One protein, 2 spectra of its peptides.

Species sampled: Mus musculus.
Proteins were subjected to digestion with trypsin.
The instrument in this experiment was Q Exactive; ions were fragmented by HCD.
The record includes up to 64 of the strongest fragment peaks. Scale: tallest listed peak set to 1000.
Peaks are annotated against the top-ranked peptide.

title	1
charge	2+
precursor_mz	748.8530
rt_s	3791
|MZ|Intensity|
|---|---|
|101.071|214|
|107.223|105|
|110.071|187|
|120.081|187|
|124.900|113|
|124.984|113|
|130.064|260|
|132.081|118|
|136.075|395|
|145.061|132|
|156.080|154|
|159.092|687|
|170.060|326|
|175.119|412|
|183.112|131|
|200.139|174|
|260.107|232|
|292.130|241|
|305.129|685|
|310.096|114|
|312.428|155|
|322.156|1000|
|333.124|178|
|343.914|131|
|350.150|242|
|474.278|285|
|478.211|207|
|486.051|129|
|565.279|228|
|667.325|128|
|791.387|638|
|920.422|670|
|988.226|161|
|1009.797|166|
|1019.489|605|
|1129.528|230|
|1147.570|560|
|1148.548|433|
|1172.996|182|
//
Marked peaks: 175.119 [y1 +R]; 474.278 [y3 +WL]; 791.387 [y6 +GME]; 920.422 [y7 +E]; 1019.489 [y8 +V]; 1147.570 [y9 +Q]; 350.150 [b2 +WY]; 478.211 [b3 +Q]; 1129.528 [y9-H2O]; 565.279 [y9-H2O 2+]; 322.156 [a2]; 292.130 [internal YQ]; 101.071 [imm Q]; 136.075 [imm Y]; 159.092 [imm W]
Ranking:
- WYQVEGMEWLR: very strong

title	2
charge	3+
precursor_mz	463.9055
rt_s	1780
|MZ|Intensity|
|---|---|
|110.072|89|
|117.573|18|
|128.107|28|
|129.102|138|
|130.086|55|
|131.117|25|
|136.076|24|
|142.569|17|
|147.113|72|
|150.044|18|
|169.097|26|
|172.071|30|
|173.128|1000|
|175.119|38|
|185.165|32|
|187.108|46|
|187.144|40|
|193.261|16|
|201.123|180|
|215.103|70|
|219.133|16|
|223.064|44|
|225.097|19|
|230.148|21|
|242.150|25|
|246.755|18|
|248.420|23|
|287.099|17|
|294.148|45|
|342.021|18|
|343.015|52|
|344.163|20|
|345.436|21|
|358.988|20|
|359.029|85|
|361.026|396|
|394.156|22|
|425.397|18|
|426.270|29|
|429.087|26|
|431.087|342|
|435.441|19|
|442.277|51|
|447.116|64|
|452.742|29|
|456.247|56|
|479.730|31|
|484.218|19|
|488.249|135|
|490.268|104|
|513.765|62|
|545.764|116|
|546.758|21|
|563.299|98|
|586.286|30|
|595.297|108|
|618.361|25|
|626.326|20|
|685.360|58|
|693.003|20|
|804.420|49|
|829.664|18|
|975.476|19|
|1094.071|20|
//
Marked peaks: 147.113 [y1 +K]; 294.148 [y2 +M[Oxidation]]; 490.268 [y4 +PV]; 618.361 [y5 +K]; 804.420 [y7 +GE]; 488.249 [y9 2+ +GN]; 545.764 [y10 2+ +D]; 595.297 [y11 2+ +V]; 201.123 [b2 +SL]; 586.286 [b6]; 129.102 [y1-H2O]; 130.086 [y1-NH3]; 230.148 [y2-CH4SO]; 426.270 [y4-CH4SO]; 456.247 [y9-CH4SO 2+]; 479.730 [y9-NH3 2+]; 513.765 [y10-CH4SO 2+]; 563.299 [y11-CH4SO 2+]; 173.128 [a2]; 172.071 [internal GN]; 187.108 [internal VD-CO]; 215.103 [internal VD]; 287.099 [internal DGN]; 344.163 [internal PVM[Oxidation]]
Ranking:
- SLVDGNGEKPVM[Oxidation]K: very strong

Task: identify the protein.
Lymphocyte-specific helicase (Hells, Q60848).

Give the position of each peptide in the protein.
SLVDGNGEKPVMK (98-110), WYQVEGMEWLR (208-218).

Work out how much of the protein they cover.
24/821 residues (3%).